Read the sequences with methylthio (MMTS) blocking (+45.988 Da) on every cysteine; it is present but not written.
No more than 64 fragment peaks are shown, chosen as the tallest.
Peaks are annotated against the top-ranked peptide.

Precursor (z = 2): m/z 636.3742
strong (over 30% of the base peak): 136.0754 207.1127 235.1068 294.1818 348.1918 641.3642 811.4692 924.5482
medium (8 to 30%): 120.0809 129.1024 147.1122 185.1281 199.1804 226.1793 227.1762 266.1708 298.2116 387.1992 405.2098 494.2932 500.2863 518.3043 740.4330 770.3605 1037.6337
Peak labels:
147.1122,y1 +K
294.1818,y2 +F
494.2932,y4 +SI
641.3642,y5 +F
740.4330,y6 +V
811.4692,y7 +A
924.5482,y8 +L
1037.6337,y9 +I
235.1068,b2 +YA
348.1918,b3 +I
129.1024,y1-H2O
207.1127,a2
185.1281,internal AI
199.1804,internal IL-CO
227.1762,internal IL
298.2116,internal AIL
405.2098,internal AVFS
120.0809,imm F
136.0754,imm Y
ID: YAILAVFSIFK
Chance of being right: 99%
Not ruled out: nothing close
Modifications: none
Elemental formula: C65H98N12O14
Monoisotopic mass: 1270.7325 Da
Error: +1.0 ppm
Share of listed intensity explained: 90%
Bond coverage: 8 of 10
Protein: Coatomer subunit beta (SEC26, P41810)
Protein positions: 156-166

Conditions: The origin of the sample is Saccharomyces cerevisiae. Recorded for this sample: material: whole cell lysate, affinity pulldown eluate; medium: YPD; time: mid-exponential phase. The proteins underwent trypsin digestion. Source instrument: Q Exactive.